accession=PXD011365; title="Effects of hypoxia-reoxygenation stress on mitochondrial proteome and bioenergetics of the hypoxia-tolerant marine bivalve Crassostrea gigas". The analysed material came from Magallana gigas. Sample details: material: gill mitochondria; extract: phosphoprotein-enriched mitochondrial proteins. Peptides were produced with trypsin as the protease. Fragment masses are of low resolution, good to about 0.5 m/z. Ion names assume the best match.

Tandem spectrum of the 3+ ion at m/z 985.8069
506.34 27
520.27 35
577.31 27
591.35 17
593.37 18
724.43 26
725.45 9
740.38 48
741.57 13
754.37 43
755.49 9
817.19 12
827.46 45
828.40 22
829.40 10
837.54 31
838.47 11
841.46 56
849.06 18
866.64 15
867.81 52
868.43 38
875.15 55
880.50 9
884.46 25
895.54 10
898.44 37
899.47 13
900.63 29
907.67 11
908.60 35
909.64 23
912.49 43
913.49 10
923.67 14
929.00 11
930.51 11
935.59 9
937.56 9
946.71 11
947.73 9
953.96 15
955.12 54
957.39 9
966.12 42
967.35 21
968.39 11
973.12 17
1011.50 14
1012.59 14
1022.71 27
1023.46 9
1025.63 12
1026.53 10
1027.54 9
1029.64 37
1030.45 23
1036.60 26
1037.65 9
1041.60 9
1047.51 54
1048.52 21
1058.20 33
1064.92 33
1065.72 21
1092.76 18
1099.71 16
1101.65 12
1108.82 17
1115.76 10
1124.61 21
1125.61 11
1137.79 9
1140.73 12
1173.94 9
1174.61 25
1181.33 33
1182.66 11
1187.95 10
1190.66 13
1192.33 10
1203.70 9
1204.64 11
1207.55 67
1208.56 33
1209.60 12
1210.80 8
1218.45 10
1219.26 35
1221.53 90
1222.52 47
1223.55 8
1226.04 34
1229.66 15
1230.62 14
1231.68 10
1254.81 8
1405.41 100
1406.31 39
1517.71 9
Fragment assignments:
577.31  y5
740.38  y6 +Y
827.46  y7 +S
898.44  y8 +A
1011.50  y9 +L
1124.61  y10 +L
867.81  y16^2
955.12  y17^2 +C[Propionamide]
1036.60  y18^2 +Y
884.46  b8
1047.51  b9 +Y
1221.53  b10 +C[Propionamide]
973.12  b17^2
1029.64  b18^2 +L
1064.92  b19^2 +A
1108.82  b20^2 +S
1226.04  b22^2 +YA
1405.41  b25^2 +C[Carbamidomethyl]QA
754.37  b7-NH3
1099.71  b20-H2O^2
1181.33  b21-H2O^2
506.34  y4 or y9^2
741.57  y6 isotope
755.49  b7-NH3 isotope
828.40  y7 isotope
899.47  y8 isotope
1048.52  b9 isotope
1125.61  y10 isotope
1222.52  b10 isotope
Matches:
#1 EGILNDEIYC[Propionamide]PPETSVLLASYAC[Carbamidomethyl]QAK - weak
Observed mass: 2954.399 Da